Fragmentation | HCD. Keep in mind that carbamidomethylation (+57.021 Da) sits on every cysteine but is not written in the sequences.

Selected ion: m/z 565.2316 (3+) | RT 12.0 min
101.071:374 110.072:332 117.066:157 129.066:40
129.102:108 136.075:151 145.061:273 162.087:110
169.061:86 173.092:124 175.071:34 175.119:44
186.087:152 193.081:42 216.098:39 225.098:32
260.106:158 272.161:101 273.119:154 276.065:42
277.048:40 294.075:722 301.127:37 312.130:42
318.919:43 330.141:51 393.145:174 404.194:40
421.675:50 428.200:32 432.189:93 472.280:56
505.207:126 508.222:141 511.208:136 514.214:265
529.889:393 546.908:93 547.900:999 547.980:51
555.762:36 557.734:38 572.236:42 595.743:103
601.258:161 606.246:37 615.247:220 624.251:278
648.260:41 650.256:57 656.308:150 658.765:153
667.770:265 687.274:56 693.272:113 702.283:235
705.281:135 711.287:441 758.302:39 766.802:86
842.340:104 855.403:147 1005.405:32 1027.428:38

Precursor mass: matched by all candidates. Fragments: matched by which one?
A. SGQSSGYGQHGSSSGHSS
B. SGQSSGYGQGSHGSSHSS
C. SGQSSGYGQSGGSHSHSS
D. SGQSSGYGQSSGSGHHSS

Answer A: SGQSSGYGQHGSSSGHSS. Matching b and y ions: 14 for A, 12 for B, 12 for C and 12 for D.

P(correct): 99%
Peak labels: y15++ (711.287) | immonium Q (101.071) | immonium H (110.072) | y13++ (624.251) | b2+ (145.061) | y14++ (667.770) | y11++ (514.214) | y15-H2O++ (702.283) | y13-H2O++ (615.247) | a2+ (117.066) | b3+ (273.119) | y14-H2O++ (658.765) | int(GQ) (186.087) | immonium Y (136.075) | y8+ (705.281) | y11-H2O++ (505.207) | y9+ (842.340) | y12++ (595.743) | y16-NH3++ (766.802) | y8-H2O+ (687.274) | y3+ (330.141) | y9++ (421.675) | y3-H2O+ (312.130) | y2+ (193.081) | y7+ (648.260) | int(QS) (216.098) | y11+ (1027.428) | y2-H2O+ (175.071) | int(HS) (225.098)